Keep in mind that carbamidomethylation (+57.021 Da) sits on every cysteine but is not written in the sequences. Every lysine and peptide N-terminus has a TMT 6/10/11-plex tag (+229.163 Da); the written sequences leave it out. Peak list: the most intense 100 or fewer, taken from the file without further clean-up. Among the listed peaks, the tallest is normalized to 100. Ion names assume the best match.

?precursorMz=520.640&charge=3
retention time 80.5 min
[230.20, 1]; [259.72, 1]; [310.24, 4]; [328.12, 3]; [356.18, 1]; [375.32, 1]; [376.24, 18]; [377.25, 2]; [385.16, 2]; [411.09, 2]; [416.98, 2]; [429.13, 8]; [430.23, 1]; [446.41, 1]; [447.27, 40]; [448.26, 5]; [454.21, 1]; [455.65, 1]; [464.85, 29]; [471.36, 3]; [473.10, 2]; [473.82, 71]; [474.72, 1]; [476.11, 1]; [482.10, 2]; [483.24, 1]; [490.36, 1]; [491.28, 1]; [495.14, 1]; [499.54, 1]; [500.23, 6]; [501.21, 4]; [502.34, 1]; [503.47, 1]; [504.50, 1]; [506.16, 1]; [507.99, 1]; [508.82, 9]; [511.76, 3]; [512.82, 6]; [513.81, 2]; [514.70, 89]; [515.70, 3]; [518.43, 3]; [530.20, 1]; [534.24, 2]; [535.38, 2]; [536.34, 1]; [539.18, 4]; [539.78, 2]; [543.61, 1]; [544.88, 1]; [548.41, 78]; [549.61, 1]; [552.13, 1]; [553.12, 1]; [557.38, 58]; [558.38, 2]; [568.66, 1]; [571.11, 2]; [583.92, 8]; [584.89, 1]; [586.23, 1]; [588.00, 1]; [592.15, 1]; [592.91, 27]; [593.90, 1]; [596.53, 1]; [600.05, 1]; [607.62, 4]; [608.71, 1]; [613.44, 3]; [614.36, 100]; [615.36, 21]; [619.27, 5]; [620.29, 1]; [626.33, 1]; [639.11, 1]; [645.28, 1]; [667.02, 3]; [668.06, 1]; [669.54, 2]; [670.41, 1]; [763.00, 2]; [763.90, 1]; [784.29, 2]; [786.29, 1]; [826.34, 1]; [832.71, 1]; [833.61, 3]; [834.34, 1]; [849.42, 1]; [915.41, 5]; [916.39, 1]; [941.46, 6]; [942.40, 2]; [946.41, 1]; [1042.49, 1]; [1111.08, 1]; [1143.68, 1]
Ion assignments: 376.24 = y1+ +K, 447.27 = y2+ +A, 518.43 = y3+ +A, 619.27 = y4+ +T, 310.24 = y4++, 473.82 = y7++ +PN[+0.9840]D, 614.36 = b4+, 941.46 = b7+ +PN[+0.9840]D, 471.36 = b7++, 557.38 = b9++ +TA, 592.91 = b10++ +A, 429.13 = y2-H2O+, 500.23 = y3-H2O+, 464.85 = y7-H2O++, 512.82 = b8-H2O++, 548.41 = b9-H2O++, 583.92 = b10-H2O++, 514.70 = precursor-H2O+++, 377.25 = y1+ isotope, 448.26 = y2+ isotope, 615.36 = b4+ isotope, 620.29 = y4+ isotope, 942.40 = b7+ isotope
Hits:
1. LSAIPN[+0.9840]DTAAK	high, 95%
Chemical formula: C63[13C]8H120N14[15N]2O22 | Matched intensity: 83% | From protein: Laminin subunit alpha-2 (LAMA2, P24043) | Organism: Homo sapiens | Measured neutral mass: 1558.898 Da

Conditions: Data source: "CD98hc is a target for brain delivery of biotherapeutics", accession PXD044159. Taxonomy: Homo sapiens. Proteins were subjected to digestion with trypsin. Spectra from Orbitrap Fusion, fragmentation method CID. Fragment masses are of low resolution, good to about 0.5 m/z.